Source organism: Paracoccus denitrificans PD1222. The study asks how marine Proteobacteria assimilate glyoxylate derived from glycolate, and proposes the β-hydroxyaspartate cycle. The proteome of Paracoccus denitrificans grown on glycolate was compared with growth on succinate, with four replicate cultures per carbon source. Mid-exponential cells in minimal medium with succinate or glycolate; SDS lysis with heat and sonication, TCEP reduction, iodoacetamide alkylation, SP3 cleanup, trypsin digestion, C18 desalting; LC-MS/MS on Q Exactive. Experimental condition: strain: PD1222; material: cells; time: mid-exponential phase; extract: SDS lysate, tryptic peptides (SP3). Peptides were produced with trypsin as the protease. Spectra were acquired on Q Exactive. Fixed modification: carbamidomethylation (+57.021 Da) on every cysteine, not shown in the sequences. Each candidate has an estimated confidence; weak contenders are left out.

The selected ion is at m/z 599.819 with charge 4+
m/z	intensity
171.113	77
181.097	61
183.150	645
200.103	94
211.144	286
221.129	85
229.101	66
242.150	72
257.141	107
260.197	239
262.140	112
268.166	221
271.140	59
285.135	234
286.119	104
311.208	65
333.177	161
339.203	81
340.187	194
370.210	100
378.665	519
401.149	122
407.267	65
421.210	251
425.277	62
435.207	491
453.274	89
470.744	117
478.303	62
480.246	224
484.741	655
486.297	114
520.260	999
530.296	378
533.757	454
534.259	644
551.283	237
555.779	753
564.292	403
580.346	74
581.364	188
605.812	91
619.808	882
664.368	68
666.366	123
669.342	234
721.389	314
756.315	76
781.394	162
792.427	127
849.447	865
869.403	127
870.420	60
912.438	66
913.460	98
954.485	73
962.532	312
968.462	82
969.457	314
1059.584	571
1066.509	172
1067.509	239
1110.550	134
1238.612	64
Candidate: HFYGGHGIVAAQVPLGAGLAFADK (confident, 99%)
Calculated monoisotopic mass: 2395.2437 Da; Cleavages seen: 17 of 23; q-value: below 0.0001; Precursor neutral mass: 2395.247 Da; Order not fixed by the main ion series: H1-F2, Y3-G7, D23-K24
Annotation:
* 520.260 = b10++
* 619.808 = b12++
* 849.447 = y9
* 555.779 = b11++
* 484.741 = b9++
* 183.150 = int PL-CO
* 534.259 = y5-NH3
* 1059.584 = y11
* 378.665 = b7++
* 435.207 = b8++
* 530.296 = y11++
* 721.389 = y7
* 962.532 = y10
* 211.144 = int PL
* 551.283 = y5
* 285.135 = b2
* 669.342 = b13++
* 480.246 = y4
* 268.166 = int PLG
* 333.177 = y3
* 1110.550 = b11
* 869.403 = b8
* 792.427 = y8
* 262.140 = y2
* 257.141 = a2
* 370.210 = int VAAQ
* 200.103 = int AQ
* 339.203 = int PLGA
* 171.113 = int GI
* 756.315 = b7
* 242.150 = int VAA
* 664.368 = y6
* 1238.612 = b12
* 271.140 = int AAQ
Probable co-eluting peptide: MPGMDGMAFLK (2+), giving b2 229.101, y2 260.197, y3 407.267, y4 478.303, y6 666.366, y7 781.394, y8 912.438, y9 969.457, y10 1066.509